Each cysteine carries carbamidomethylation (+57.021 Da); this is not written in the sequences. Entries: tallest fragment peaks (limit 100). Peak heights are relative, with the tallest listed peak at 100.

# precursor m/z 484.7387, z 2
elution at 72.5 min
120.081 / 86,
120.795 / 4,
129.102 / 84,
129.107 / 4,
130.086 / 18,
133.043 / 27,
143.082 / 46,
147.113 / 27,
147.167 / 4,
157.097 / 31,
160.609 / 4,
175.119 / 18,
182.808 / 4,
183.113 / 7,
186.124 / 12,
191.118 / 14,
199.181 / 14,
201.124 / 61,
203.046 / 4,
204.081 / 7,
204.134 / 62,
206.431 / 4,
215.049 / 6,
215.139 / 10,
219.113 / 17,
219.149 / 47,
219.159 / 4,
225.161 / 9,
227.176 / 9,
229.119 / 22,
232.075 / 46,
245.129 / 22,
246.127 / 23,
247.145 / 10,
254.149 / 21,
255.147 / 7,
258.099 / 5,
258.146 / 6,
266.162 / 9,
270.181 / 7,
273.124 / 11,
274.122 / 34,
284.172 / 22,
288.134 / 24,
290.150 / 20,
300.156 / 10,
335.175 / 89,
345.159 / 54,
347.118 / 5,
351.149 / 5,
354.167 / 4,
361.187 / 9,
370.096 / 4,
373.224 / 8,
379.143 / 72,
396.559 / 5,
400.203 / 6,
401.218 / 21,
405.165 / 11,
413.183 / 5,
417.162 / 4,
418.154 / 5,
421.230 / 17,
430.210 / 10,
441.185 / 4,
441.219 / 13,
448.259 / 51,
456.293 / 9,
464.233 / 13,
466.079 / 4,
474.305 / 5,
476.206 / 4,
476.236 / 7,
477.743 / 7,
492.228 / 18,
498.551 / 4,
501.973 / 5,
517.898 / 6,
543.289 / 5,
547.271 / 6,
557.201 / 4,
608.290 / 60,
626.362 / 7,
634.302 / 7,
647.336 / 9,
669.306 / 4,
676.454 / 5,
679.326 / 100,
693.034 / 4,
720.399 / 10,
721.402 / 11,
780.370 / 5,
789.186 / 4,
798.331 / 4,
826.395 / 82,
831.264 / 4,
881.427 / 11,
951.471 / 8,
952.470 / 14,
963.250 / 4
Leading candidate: [Carbamyl]-VFACLMGK - high
Modified residues: carbamylation on the N-terminus
Monoisotopic mass: 967.4619 Da
Precursor error: +0.9 ppm
Observed mass: 967.463 Da
Order not fixed by the main ion series: none
Identified fragments: 147.113 = y1 | 204.134 = y2 | 335.175 = y3 | 448.259 = y4 | 608.290 = y5 | 679.326 = y6 | 826.395 = y7 | 143.082 = b1 | 290.150 = b2 | 361.187 = b3 | 634.302 = b5 | 129.102 = y1-H2O | 130.086 = y1-NH3 | 186.124 = y2-H2O | 345.159 = internal ACL | 379.143 = internal FAC | 405.165 = internal CLM | 492.228 = internal FACL | 120.081 = Imm-F | 133.043 = Imm-C(cam)

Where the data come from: Sample source (organism): Homo sapiens. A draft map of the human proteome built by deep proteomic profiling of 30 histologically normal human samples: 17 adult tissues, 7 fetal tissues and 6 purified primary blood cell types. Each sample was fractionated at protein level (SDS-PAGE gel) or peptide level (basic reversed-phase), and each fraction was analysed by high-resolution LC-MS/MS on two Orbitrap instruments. Conditions of this sample: clinical group: histologically normal; time: adult; material: CD4+ T cells; extract: basic reversed-phase peptide fractionation; method: basic reversed-phase fractionation, LTQ Orbitrap Elite; fraction: 03. Fragmentation was carried out by HCD.